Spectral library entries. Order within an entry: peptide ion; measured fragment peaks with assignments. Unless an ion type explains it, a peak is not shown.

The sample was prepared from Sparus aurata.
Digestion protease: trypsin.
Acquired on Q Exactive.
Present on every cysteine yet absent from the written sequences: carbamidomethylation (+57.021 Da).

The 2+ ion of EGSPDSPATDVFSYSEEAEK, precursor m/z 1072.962
213.087	376	PD internal
258.145	95	y(2)-18
270.143	87	PAT internal
282.108	218	SPD-18 internal
300.119	452	SPD internal
347.191	116	y(3)
353.144	114	b(4)-18
385.170	121	PATD internal
476.233	142	y(4)
555.202	180	b(6)-18
631.308	141	PATDVF internal
692.309	205	y(6)
786.857	133	y(14)^2+
855.376	163	y(7)
936.409	165	y(17)^2+
942.404	375	y(8)
1089.471	360	y(9)
1188.543	189	y(10)
1303.569	221	y(11)
1404.620	167	y(12)
1554.698	158	y(14)-18
1572.700	999	y(14)
Match probability: 0.99

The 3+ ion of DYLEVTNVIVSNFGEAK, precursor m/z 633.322
136.075	323	Y immonium
147.112	183	y(1)
169.096	54	VS-18 internal
185.164	146	VI-28 internal
187.107	52	VS internal
200.138	49	y(2)-18
201.122	203	y(2)-17
202.081	225	SN internal
213.159	80	VI internal
215.138	136	LE-28 internal
216.097	145	TN internal
218.149	146	y(2)
229.117	106	EV internal
243.133	259	LE internal
251.101	999	a(2)
279.096	442	b(2)
315.165	181	VTN internal
329.180	53	y(3)-18
342.200	94	LEV internal
347.192	54	y(3)
392.179	162	b(3)
404.212	199	y(4)
414.233	58	VTNV internal
521.222	187	b(4)
551.280	196	y(5)
620.290	101	b(5)
665.321	161	y(6)
703.326	85	b(6)-18
721.339	56	b(6)
752.354	703	y(7)
817.371	74	b(7)-18
833.415	83	y(8)-18
835.374	76	b(7)
851.422	918	y(8)
934.448	178	b(8)
964.505	360	y(9)
1063.571	65	y(10)
Match probability: 0.99

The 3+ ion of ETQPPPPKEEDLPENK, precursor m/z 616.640
129.102	676	y(1)-18
130.086	156	y(1)-17
147.112	304	y(1)
167.118	133	PP-28 internal
195.113	197	PP internal
199.107	195	PE-28 internal
203.102	108	a(2)
209.092	206	PE-18 internal
212.102	207	TQ-18 internal
213.087	384	b(2)-18
226.118	245	QP internal
226.154	115	PK internal
227.102	448	PE internal
230.113	157	TQ internal
244.129	108	y(4)^2+
261.155	578	y(2)
323.207	90	PPK internal
341.145	504	b(3)-18
487.251	661	y(4)
599.803	95	y(10)^2+
600.337	399	y(5)
648.326	999	y(11)^2+
696.319	158	PPKEED internal
696.852	546	y(12)^2+
697.356	656	y(6)-18
712.346	130	PKEEDL internal
736.868	168	y(13)-17^2+
745.377	742	y(13)^2+
745.880	920	y(13)^2+ 13C
809.402	266	y(14)^2+
973.445	102	y(8)
1198.593	183	y(10)
1295.649	393	y(11)
Match probability: 0.99

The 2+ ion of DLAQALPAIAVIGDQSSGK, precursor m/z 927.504
129.102	128	y(1)-18
130.086	63	y(1)-17
147.112	120	y(1)
201.123	168	a(2)
229.117	220	b(2)
256.165	72	AIA internal
271.139	93	AQA internal
282.180	74	ALP internal
300.154	201	b(3)
313.186	103	LAQ internal
353.217	80	ALPA internal
411.187	92	b(4)-17
428.212	137	b(4)
452.285	95	PAIAV internal
481.240	64	b(5)-18
482.224	73	b(5)-17
499.249	429	b(5)
506.256	75	y(5)
612.332	96	b(6)
678.302	247	y(7)
791.386	165	y(8)
890.457	112	y(9)
961.493	160	y(10)
1242.665	999	y(13)
1355.747	112	y(14)
1426.784	89	y(15)
Match probability: 0.99